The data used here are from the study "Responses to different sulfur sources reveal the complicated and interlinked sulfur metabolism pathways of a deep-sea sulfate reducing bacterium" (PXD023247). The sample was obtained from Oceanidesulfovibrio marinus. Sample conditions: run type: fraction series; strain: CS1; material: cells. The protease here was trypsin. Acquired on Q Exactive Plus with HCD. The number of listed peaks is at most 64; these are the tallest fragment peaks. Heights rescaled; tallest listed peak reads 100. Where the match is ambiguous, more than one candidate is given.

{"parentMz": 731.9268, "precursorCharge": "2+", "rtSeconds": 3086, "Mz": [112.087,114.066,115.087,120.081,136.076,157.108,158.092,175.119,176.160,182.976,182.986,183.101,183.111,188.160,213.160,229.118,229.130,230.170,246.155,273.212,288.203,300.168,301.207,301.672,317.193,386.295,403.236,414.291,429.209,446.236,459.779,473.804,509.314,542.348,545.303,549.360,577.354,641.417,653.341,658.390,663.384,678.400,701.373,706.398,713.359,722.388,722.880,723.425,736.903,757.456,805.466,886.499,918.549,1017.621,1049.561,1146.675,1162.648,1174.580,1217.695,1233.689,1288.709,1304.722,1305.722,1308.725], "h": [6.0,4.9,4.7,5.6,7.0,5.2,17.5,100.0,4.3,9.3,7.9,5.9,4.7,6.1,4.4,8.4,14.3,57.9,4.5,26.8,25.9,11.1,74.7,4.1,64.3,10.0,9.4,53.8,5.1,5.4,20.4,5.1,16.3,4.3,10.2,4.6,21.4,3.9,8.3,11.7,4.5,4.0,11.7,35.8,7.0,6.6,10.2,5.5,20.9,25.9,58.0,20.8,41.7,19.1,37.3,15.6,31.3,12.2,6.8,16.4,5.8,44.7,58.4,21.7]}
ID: (tmt)-ALYEVIVEAAR
Confidence: 0.99
Mods: a TMT 6/10/11-plex tag on the N-terminus | Molecular formula: C64[13C]4H112N15[15N]O19 | Calculated monoisotopic mass: 1461.8394 Da | Cleavages seen: 10 of 10 | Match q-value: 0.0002 | Organism: Oceanidesulfovibrio marinus | Residues whose order the peaks leave open: none
Peak identities: 112.087 immonium R-NH3 | 136.076 immonium Y | 157.108 y1-H2O | 158.092 y1-NH3 | 175.119 y1 | 213.160 internal VI | 229.118 internal EV | 229.130 y2-NH3 | 230.170 tag ion | 246.155 y2 | 273.212 a1 | 300.168 y3-NH3 | 301.207 b1 | 317.193 y3 | 386.295 a2 | 414.291 b2 | 429.209 y4-NH3 | 446.236 y4 | 545.303 y5 | 549.360 a3 | 577.354 b3 | 658.390 y6 | 678.400 a4 | 706.398 b4 | 757.456 y7 | 805.466 b5 | 886.499 y8 | 918.549 b6 | 1017.621 b7 | 1049.561 y9 | 1162.648 y10 | 1217.695 b9